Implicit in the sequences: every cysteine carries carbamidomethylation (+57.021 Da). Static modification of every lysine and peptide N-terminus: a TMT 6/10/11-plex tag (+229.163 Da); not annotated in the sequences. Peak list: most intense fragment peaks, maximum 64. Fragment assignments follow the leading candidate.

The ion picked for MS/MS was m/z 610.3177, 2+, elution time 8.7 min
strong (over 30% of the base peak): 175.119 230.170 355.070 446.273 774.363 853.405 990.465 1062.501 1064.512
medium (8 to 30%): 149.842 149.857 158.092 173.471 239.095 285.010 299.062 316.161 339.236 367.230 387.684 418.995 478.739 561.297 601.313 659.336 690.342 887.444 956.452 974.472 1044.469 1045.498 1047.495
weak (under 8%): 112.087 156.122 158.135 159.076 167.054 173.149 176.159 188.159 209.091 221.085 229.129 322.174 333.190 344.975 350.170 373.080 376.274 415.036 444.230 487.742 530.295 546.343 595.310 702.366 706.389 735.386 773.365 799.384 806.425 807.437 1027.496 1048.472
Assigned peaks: 175.12 y1, 333.19 y3, 446.27 y4, 561.30 y5, 690.34 y6, 853.41 y7, 367.23 b1, 530.30 b2, 659.34 b3, 774.36 b4, 387.68 b4++, 887.44 b5, 444.23 b5++, 974.47 b6, 487.74 b6++, 158.09 y1-NH3, 229.13 y2-NH3, 316.16 y3-NH3, 478.74 b6-H2O++, 1027.50 b7-H2O, 339.24 a1, 601.31 precursor-H2O++, 159.08 internal SA, 112.09 imm(R-NH3), 230.17 intact tag
Peptide candidates: {"HYEDLSAR": 0.99}
Modifications: only the fixed ones
Intensity explained: 49%
Backbone bonds with an ion: 7 of 7
From protein: Nucleoside diphosphate kinase (CHLRE_16g650550v5, A8J9H8)
Organism: Chlamydomonas reinhardtii
Neutral mass: 1218.621 Da
Order not shown by the fragments: none

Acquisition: Source organism: Chlamydomonas reinhardtii. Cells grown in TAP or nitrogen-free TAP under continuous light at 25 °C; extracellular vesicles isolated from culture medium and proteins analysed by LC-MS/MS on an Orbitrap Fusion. Recorded for this sample: material: extracellular vesicles from culture medium. For digestion, trypsin was used. Instrument used: Orbitrap Fusion. Fragmentation used: HCD.